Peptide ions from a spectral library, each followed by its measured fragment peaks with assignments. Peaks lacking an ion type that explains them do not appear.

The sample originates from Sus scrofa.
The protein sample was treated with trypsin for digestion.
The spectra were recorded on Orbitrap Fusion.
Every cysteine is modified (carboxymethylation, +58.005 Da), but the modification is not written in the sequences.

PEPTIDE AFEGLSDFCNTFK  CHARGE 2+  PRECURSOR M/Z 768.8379
- 129.10:12 "y1-H2O"
- 147.11:11 "y1"
- 191.12:72 "a2"
- 219.11:31 "b2"
- 300.16:12 "internal EGL"
- 334.14:8 "internal FEG"
- 348.16:12 "b3"
- 405.18:14 "b4"
- 670.29:21 "y5"
- 817.36:32 "y6"
- 932.39:36 "y7"
- 1019.42:100 "y8"
- 1132.50:13 "y9"
- 1189.51:49 "y10"
- 1300.55:12 "y11-H2O"
- 1318.57:26 "y11"
Confidence: almost certain, 99%

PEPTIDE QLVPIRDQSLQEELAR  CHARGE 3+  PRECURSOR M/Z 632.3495
- 175.12:3 "y1"
- 197.13:5 "internal VP"
- 214.16:11 "a2"
- 224.14:11 "b2-H2O"
- 225.12:2 "b2-NH3"
- 242.15:9 "b2"
- 246.16:2 "y2"
- 323.21:7 "b3-H2O"
- 341.22:8 "b3"
- 359.24:3 "y3"
- 364.19:2 "y6-H2O(2+)"
- 482.27:1 "internal PIRD"
- 488.28:5 "y4"
- 510.78:1 "b9-NH3(2+)"
- 518.95:2 "y13(3+)"
- 519.28:2 "y13(3+) 13C"
- 599.31:1 "y5-H2O"
- 610.33:1 "internal PIRDQ"
- 617.33:11 "y5"
- 626.35:40 "precursor-H2O(3+)"
- 672.85:3 "y11(2+)"
- 697.36:3 "internal PIRDQS"
- 727.37:2 "y6-H2O"
- 728.36:4 "y6-NH3"
- 745.38:14 "y6"
- 759.90:1 "b13-H2O(2+)"
- 768.91:3 "b13(2+)"
- 769.40:6 "y13-NH3(2+)"
- 777.92:100 "y13(2+)"
- 818.94:2 "y14-NH3(2+)"
- 827.45:43 "y14(2+)"
- 858.47:2 "y7"
- 883.99:4 "y15(2+)"
- 884.49:5 "y15(2+) 13C"
- 933.51:1 "b8-NH3"
- 945.50:2 "y8"
- 1020.55:5 "b9-NH3"
- 1073.55:2 "y9"
- 1133.63:3 "b10-NH3"
Confidence: almost certain, 99%

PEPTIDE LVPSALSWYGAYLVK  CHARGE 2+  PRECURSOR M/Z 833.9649
- 147.11:18 "y1"
- 185.17:18 "a2"
- 238.12:27 "internal PSA-H2O"
- 256.13:38 "internal PSA"
- 369.21:28 "internal PSAL"
- 650.39:23 "y6"
- 727.89:100 "y13(2+)"
- 813.45:54 "y7"
- 999.53:54 "y8"
- 1086.56:98 "y9"
- 1199.65:29 "y10"
- 1454.79:28 "y13"
Confidence: almost certain, 99%

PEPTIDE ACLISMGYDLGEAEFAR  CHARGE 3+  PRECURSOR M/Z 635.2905
- 159.08:2 "internal GE-CO"
- 175.12:8 "y1"
- 187.07:4 "internal GE"
- 191.08:4 "internal SM-CO"
- 193.10:5 "internal GY-CO"
- 201.09:2 "internal EA"
- 201.12:6 "internal IS"
- 205.06:15 "a2"
- 219.08:3 "internal SM"
- 221.09:2 "internal GY"
- 233.06:19 "b2"
- 246.16:6 "y2"
- 276.10:3 "internal SMG"
- 279.10:2 "internal YD"
- 336.12:9 "internal GYD"
- 346.14:30 "b3"
- 393.22:18 "y3"
- 431.23:5 "a4"
- 459.23:6 "b4"
- 467.16:4 "internal MGYD"
- 504.25:2 "y4-H2O"
- 522.27:23 "y4"
- 593.30:48 "y5"
- 659.29:3 "b6-H2O"
- 677.30:2 "b6"
- 704.34:2 "y6-H2O"
- 716.31:2 "b7-H2O"
- 722.35:22 "y6"
- 734.32:3 "b7"
- 761.35:5 "y7-H2O"
- 779.37:100 "y7"
- 892.45:17 "y8"
- 1007.48:18 "y9"
- 1012.41:8 "b9"
- 1170.54:3 "y10"
- 1227.56:10 "y11"
- 1445.63:2 "y13"
Confidence: almost certain, 99%